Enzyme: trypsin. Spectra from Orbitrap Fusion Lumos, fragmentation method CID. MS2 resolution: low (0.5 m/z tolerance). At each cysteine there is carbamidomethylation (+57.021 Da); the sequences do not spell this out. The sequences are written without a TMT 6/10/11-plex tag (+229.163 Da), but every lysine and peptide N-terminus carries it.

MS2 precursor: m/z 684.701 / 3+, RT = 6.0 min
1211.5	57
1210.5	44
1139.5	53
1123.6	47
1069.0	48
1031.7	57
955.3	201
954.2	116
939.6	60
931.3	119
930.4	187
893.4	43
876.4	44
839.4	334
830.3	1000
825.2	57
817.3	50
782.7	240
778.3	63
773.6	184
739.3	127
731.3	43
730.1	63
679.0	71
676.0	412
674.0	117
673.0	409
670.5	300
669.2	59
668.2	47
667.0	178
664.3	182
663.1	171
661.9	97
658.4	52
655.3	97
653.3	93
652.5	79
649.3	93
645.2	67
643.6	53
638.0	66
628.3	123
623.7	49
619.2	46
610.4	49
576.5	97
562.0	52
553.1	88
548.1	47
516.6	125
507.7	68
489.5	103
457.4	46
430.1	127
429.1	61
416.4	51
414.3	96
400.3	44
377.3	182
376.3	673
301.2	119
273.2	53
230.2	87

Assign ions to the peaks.
376.3 → y1
489.5 → y2
576.5 → y3
893.4 → y6
562.0 → y8²⁺
661.9 → y10²⁺
817.3 → b6
930.4 → b7
1031.7 → b8
516.6 → b8²⁺
638.0 → b10²⁺
739.3 → b12²⁺
782.7 → b13²⁺
839.4 → b14²⁺
553.1 → y8-H2O²⁺
730.1 → b12-H2O²⁺
773.6 → b13-H2O²⁺
830.3 → b14-H2O²⁺
301.2 → a1
416.4 → a2
377.3 → y1 M+1
931.3 → b7 M+1

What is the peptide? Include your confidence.
VDSQASITQDSDSIK - secure, 99%

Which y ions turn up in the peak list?
y1, y2, y3, y6, y8 and y10.

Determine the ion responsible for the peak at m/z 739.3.
m/z 739.3 is assigned as b12²⁺, that is, the first 12 residues (VDSQASITQDSD), charge 2+.

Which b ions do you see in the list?
b6, b7, b8, b10, b12, b13 and b14.

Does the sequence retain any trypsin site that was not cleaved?
None present.